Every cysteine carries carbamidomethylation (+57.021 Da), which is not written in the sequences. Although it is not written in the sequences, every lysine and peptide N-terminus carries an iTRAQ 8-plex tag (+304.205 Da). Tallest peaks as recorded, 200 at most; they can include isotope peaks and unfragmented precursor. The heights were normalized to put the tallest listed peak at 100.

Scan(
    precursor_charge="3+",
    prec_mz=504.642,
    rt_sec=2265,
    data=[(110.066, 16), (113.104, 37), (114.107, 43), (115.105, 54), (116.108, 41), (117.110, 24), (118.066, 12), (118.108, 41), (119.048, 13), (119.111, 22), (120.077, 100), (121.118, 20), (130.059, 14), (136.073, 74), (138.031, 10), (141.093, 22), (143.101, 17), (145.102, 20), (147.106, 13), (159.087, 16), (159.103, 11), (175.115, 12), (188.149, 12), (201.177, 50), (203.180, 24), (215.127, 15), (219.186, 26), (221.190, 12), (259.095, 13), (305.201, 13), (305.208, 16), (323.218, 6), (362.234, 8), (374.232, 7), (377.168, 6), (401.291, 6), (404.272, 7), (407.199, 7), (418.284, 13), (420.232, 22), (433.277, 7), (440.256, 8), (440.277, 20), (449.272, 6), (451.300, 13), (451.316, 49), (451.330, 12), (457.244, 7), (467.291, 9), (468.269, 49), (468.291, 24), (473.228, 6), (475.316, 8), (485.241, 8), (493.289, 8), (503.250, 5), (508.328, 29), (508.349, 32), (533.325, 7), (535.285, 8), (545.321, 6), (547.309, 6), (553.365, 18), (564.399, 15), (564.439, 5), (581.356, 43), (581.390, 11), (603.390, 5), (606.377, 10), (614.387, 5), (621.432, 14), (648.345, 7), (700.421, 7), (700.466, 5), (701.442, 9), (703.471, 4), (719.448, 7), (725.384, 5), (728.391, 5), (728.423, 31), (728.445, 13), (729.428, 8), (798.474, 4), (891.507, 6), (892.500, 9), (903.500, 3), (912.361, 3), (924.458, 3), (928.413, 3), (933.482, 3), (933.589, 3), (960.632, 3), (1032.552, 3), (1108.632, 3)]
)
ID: YLFYLGK (prob. 99%)
Modifications: only the fixed ones; Theoretical neutral mass: 1510.9009 Da; Share of listed intensity explained: 44%; Neutral mass: 1510.904 Da
Assignments: 451.316 (y1); 508.349 (y2); 621.432 (y3); 468.269 (b1); 581.356 (b2); 728.423 (b3); 891.507 (b4); 440.277 (a1); 553.365 (a2); 700.421 (a3); 136.073 (Imm-Y); 305.208 (cleaved tag); 113.104 (reporter); 114.107 (reporter); 115.105 (reporter); 116.108 (reporter); 117.110 (reporter); 118.108 (reporter); 119.111 (reporter); 121.118 (reporter); 729.428 (b3 M+1)

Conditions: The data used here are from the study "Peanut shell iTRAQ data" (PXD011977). Material from Arachis hypogaea was analysed. The sample: run type: fraction series; material: shell; extract: high-pH reversed-phase peptide fraction; itraq channels: mixed treatment conditions. The protease used was trypsin. MS/MS acquired on TripleTOF 5600.